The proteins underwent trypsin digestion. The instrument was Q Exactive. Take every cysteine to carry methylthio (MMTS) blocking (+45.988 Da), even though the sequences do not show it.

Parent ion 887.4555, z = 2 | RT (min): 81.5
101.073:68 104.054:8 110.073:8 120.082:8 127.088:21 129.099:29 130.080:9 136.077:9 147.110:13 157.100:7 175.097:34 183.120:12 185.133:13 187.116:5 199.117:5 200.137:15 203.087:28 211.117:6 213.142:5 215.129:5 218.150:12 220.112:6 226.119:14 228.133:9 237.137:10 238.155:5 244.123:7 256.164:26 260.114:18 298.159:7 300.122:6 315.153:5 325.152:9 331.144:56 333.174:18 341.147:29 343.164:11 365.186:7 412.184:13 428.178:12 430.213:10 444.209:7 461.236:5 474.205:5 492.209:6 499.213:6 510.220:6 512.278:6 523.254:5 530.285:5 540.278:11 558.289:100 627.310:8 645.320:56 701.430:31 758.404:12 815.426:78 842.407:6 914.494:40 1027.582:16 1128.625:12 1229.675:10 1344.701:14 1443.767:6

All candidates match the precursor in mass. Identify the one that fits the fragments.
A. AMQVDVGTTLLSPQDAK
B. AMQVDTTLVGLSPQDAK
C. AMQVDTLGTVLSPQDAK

Pick B, AMQVDTTLVGLSPQDAK. Matched b and y ions stand at 13 for A, 16 for B and 14 for C.

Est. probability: 99%
Peak assignments:
ion	m/z
y2	218.150
y3	333.174
y4	461.236
y5	558.289
y6	645.320
y7	758.404
y8	815.426
y9	914.494
y10	1027.582
y11	1128.625
y12	1229.675
y13	1344.701
y14	1443.767
b2	203.087
b3	331.144
b4	430.213
y4-NH3	444.209
y5-H2O	540.278
y6-H2O	627.310
b8-H2O	842.407
int. PQ	226.119
int. QV	228.133
int. PQD	341.147
int. QVD	343.164
int. PQDA	412.184
int. SPQD	428.178
int. MQVD	474.205
immonium M	104.054